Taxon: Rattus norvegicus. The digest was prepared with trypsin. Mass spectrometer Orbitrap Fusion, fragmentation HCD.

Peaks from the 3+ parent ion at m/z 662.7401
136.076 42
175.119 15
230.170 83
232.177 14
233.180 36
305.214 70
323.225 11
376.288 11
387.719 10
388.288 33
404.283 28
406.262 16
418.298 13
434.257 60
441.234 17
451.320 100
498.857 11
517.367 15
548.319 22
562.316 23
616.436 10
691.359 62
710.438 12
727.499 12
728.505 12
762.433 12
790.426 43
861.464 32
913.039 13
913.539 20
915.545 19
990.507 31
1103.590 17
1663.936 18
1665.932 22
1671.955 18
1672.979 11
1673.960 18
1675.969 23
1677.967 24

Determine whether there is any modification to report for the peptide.
Yes, a TMTpro tag on the N-terminus, a TMTpro tag on K8 and a TMTpro tag on K9.

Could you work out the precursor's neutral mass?
1985.198 Da, obtained as 3 × (m/z − 1.00728).

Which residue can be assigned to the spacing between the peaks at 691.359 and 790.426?
Subtraction gives 99.067, which matches the residue mass of valine (V) (99.068).

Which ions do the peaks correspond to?
cleaved tag at 305.214 | a1 at 406.262 | b1 at 434.257 | y1 at 451.320 | y3(2+) at 498.857 | b2 at 562.316 | b3 at 691.359 | a4 at 762.433 | b4 at 790.426 | b5 at 861.464 | b6 at 990.507 | b7 at 1103.590

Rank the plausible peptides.
(+304.21)-EQEVAELK(+304.21)K(+304.21) [0.99]

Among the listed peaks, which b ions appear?
b1, b2, b3, b4, b5, b6 and b7.

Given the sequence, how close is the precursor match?
The theoretical value, m/z 662.7399, yields a relative error of +0.3 ppm.

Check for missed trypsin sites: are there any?
After K8; 1 in total.

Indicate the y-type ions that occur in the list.
y1 and y3.